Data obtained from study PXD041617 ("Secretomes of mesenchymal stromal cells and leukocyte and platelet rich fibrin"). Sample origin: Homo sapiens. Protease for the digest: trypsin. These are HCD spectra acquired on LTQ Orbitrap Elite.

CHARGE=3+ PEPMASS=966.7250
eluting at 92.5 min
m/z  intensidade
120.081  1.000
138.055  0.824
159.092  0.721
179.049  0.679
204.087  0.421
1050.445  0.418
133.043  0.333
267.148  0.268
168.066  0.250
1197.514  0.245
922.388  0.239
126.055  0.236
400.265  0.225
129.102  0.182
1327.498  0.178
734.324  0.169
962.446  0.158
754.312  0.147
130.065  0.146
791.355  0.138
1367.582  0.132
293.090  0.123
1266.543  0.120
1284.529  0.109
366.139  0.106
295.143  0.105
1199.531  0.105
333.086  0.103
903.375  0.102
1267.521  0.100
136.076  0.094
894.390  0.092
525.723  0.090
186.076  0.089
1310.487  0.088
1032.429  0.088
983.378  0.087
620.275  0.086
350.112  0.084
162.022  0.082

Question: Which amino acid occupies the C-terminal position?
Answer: Cysteine (C).

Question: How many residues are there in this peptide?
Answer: It has 24 residues.

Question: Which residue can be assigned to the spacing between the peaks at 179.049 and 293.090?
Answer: Spacing 114.041 -> asparagine (N), residue mass 114.043.

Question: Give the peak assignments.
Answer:
y1 +C(cam): 179.049
y2 +N: 293.090
y3 +G: 350.112
y6 +KFE: 754.312
y8 +ND: 983.378
y11 +DND: 1327.498
b2 +FF: 295.143
b5 +TSH: 620.275
b6 +N: 734.324
b7 +G: 791.355
b8 +M: 922.388
b9 +Q: 1050.445
b9 2+: 525.723
b10 +F: 1197.514
b11 +S: 1284.529
y3-NH3: 333.086
b9-H2O: 1032.429
b11-H2O: 1266.543
b11-NH3: 1267.521
b12-H2O: 1367.582
a2: 267.148
a8: 894.390
F immonium: 120.081
C(cam) immonium: 133.043
W immonium: 159.092

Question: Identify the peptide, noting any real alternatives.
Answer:
  FFTSHNGMQFSTWDNDNDKFEGNC(cam) | near certain, 99%

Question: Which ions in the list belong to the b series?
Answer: b2, b5, b6, b7, b8, b9, b10 and b11.

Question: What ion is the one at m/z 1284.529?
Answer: The m/z 1284.529 peak is b11, meaning the first 11 residues (FFTSHNGMQFS), charge 1+.